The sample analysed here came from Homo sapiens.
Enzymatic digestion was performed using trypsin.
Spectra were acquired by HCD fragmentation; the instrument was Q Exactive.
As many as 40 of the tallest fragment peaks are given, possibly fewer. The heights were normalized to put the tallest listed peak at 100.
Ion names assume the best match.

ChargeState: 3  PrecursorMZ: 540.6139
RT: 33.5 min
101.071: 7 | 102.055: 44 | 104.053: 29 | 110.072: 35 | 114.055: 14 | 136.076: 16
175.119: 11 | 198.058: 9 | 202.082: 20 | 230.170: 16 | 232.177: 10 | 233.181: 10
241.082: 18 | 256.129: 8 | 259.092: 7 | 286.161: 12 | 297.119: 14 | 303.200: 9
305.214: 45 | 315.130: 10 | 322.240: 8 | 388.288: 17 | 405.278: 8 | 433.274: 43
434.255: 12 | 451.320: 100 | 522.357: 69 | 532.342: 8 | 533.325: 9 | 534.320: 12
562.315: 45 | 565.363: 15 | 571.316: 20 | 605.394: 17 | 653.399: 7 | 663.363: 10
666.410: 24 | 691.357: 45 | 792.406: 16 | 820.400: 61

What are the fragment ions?
451.320 is y1 +K[TMTpro]; 522.357 is y2 +A; 653.399 is y3 +M; 433.274 is b1 +[TMTpro]-Q; 562.315 is b2 +E; 691.357 is b3 +E; 820.400 is b4 +E; 405.278 is a1; 534.320 is a2; 663.363 is a3; 792.406 is a4; 241.082 is int. EE-H2O; 259.092 is int. EE; 101.071 is imm(Q); 102.055 is imm(E); 104.053 is imm(M); 305.214 is intact tag

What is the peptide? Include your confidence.
[TMTpro]-QEEEM[Oxidation]MAK[TMTpro]
Match probability: 90%
Next best: [TMTpro]-QEEEMM[Oxidation]AK[TMTpro], 5%

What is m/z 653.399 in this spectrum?
m/z 653.399 represents y3, namely the last 3 residues (MAK), charge 1+.

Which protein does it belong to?
Myosin-9 (MYH9, P35579), residues 843 to 850.

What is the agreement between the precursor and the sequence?
+0.4 ppm, based on a calculated m/z of 540.6137.

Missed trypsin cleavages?
Missed sites: 0.